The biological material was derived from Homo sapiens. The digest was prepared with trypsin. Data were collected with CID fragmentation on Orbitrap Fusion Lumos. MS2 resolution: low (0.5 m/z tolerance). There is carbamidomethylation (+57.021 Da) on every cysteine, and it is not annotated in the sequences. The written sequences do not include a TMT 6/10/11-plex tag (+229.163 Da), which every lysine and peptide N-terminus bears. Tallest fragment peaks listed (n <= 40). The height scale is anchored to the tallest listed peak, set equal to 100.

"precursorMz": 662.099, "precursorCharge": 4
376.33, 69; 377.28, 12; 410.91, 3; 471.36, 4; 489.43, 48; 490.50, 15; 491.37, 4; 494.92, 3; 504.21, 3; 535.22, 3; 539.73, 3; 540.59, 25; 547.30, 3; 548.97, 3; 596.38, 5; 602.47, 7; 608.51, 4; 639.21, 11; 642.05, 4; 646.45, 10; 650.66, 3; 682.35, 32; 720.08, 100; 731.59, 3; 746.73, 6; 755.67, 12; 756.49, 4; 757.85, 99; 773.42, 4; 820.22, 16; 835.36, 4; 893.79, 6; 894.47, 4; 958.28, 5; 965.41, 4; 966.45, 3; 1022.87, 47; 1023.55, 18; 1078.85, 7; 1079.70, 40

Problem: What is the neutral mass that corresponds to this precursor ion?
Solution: Take the m/z, subtract 1.00728, multiply what remains by 4, and you get 2644.367 Da.

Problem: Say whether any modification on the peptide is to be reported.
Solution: Yes, the peptide is modified: oxidation on M9.

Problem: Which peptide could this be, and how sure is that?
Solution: HPNEICVPM[Oxidation]SVEFEELLK - very strong

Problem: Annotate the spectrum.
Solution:
| m/z | ion |
|---|---|
| 376.33 | y1 |
| 377.28 | y1+i |
| 410.91 | b5^2 |
| 471.36 | y2-H2O |
| 489.43 | y2 |
| 490.50 | y2+i |
| 540.59 | b7^2 |
| 602.47 | y3 |
| 731.59 | y4 |
| 755.67 | b11^2 |
| 820.22 | b12^2 |
| 1022.87 | b15^2 |

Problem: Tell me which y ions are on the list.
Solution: y1, y2, y3 and y4.